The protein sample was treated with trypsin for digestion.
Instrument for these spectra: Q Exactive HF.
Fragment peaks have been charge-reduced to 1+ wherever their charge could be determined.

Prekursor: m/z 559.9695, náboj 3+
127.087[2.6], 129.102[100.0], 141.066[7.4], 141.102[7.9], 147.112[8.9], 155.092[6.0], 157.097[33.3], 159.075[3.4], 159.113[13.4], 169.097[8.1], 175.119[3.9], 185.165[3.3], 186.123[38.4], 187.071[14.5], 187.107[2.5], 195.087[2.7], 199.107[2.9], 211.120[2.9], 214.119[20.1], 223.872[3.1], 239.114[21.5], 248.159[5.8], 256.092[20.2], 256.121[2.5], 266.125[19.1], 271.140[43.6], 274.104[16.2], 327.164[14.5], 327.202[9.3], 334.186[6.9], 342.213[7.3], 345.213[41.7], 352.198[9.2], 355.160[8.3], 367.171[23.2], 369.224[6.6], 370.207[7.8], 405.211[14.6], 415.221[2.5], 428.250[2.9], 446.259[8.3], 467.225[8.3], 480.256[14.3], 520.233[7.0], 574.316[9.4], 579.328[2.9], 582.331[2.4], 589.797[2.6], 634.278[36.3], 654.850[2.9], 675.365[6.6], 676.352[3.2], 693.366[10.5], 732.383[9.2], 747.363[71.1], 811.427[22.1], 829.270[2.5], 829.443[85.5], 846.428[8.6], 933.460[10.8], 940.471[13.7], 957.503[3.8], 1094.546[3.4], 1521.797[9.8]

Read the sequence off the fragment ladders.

The 3+ precursor at m/z 559.9695 corresponds to a neutral mass of 1676.887 Da.

y fragments, read from the C-terminus, starting with one water and one proton (19.018):
y1 147.112: +128.094 = K
y2 248.159: +101.047 = T
y3 345.213: +97.054 = P
y4 446.259: +101.046 = T
y? 574.316: +128.057 = a gap, perhaps Q, or A + G
y? 675.365: +101.049 = T
y? 732.383: +57.018 = G
y? 829.443: +97.060 = P
y? 957.503: +128.060 = Q
y? 1094.546: +137.043 = H
y? 1521.797: +427.251 = a stretch of undetermined residues
Whole peptide (MH+) minus the last y ion: 156.10 = a gap, perhaps R, or G + V

b series, N-terminal residue first, counted from a proton (1.007):
b? 157.097: +156.090 = a gap, perhaps R, or G + V
b? 271.140: +114.043 = N
b? 370.207: +99.067 = V

Between the cleavages of b 370.207 and y 1094.546, by the precursor mass: 214.15 = a gap, perhaps L/I + T

These steps get as far as [156.090 Da]NV[214.15 Da]HQPGT[128.057 Da]TPTK, leaving the gaps open.

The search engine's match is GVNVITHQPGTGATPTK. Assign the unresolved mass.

156.090: GV, 156.090 by calculation
214.15: IT, 214.132 by calculation
128.057: GA, 128.059 by calculation
Calculated mass 1676.885 Da; observed 1676.887 Da.

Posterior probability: 0.99
Fragment matches:
  129.102 a2
  141.066 int GT-H2O
  147.112 y1
  157.097 b2
  159.075 int GT
  186.123 int VN-CO
  199.107 int TP
  211.120 int TH-CO
  214.119 int VN
  239.114 int TH
  248.159 y2
  266.125 int HQ
  271.140 b3
  327.164 int GATP
  327.202 y3-H2O
  342.213 a4
  345.213 y3
  352.198 b4-H2O
  367.171 int THQ
  370.207 b4
  415.221 y9++
  428.250 y4-H2O
  446.259 y4
  480.256 int ITHQ
  574.316 y6
  589.797 y12-NH3++
  654.850 y13++
  675.365 y7
  732.383 y8
  811.427 y9-H2O
  829.443 y9
  940.471 y10-NH3
  957.503 y10
  1094.546 y11
  1521.797 y15